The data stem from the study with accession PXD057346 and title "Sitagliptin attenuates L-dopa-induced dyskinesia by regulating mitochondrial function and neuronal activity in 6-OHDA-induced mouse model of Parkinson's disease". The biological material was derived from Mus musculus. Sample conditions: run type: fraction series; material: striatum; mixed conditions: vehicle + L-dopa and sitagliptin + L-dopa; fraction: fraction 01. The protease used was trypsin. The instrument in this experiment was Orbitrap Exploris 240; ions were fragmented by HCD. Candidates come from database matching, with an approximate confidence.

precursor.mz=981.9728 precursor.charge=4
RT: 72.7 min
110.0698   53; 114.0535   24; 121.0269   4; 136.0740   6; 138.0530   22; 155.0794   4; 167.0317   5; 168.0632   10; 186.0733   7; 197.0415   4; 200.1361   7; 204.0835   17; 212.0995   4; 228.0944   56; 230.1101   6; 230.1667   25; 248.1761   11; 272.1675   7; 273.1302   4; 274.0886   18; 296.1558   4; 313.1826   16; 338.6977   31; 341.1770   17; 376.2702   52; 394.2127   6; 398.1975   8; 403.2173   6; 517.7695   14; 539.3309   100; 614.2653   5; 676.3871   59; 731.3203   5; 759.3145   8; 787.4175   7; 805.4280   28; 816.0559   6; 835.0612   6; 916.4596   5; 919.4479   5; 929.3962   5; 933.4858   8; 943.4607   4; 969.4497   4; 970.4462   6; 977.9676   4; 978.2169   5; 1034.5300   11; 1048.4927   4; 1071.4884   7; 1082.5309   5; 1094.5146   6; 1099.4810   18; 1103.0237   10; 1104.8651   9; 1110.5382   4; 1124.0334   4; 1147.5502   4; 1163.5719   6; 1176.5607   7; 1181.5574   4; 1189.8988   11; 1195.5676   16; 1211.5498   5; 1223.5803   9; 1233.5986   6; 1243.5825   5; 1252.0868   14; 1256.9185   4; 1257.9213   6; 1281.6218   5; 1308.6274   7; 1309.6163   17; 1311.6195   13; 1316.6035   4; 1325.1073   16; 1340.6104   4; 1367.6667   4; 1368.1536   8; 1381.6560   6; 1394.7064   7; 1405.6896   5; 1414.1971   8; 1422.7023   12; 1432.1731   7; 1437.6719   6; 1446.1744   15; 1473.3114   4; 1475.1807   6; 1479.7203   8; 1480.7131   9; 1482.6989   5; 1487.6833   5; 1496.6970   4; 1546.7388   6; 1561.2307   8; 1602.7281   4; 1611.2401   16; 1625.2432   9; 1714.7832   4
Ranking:
* [Acetyl]-ANLGSEAEREPLLGPGSPGSREWSEIETQEHYK[TMT6plex], probability 0.99
PTMs: acetylation on the N-terminus and a TMT 6/10/11-plex tag on K33 | Molecular formula: C167[13C]4H263N46[15N]O59 | Theoretical neutral mass: 3923.9129 Da | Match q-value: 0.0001 | Species: Mus musculus
Annotated peaks:
ion	m/z
imm. H	110.0698
b1	114.0535
imm. Y	136.0740
int(GP)	155.0794
int(GPG)	212.0995
b2	228.0944
int(TQ)	230.1101
intact tag	230.1667
a3	313.1826
y3^2+	338.6977
b3	341.1770
y1	376.2702
y4-18^2+	394.2127
b4	398.1975
y4^2+	403.2173
y6^2+	517.7695
y2	539.3309
b6	614.2653
y3	676.3871
y4-18	787.4175
y4	805.4280
y19^3+	816.0559
y20^3+	835.0612
y5-17	916.4596
y5	933.4858
b9	970.4462
y6	1034.5300
a10	1071.4884
y16-17^2+	1094.5146
b10	1099.4810
y16^2+	1103.0237
b22^2+	1124.0334
y28^3+	1147.5502
y7	1163.5719
y29^3+	1176.5607
y30^3+	1195.5676
y19^2+	1223.5803
y20-17^2+	1243.5825
y20^2+	1252.0868
a12	1281.6218
y21^2+	1308.6274
b12	1309.6163
b25-17^2+	1316.6035
b25^2+	1325.1073
b26^2+	1381.6560
a13	1394.7064
y9	1405.6896
b13	1422.7023
b27^2+	1446.1744
b14	1479.7203
b14 M+1	1480.7131
b28-18^2+	1487.6833
b28^2+	1496.6970
b30^2+	1625.2432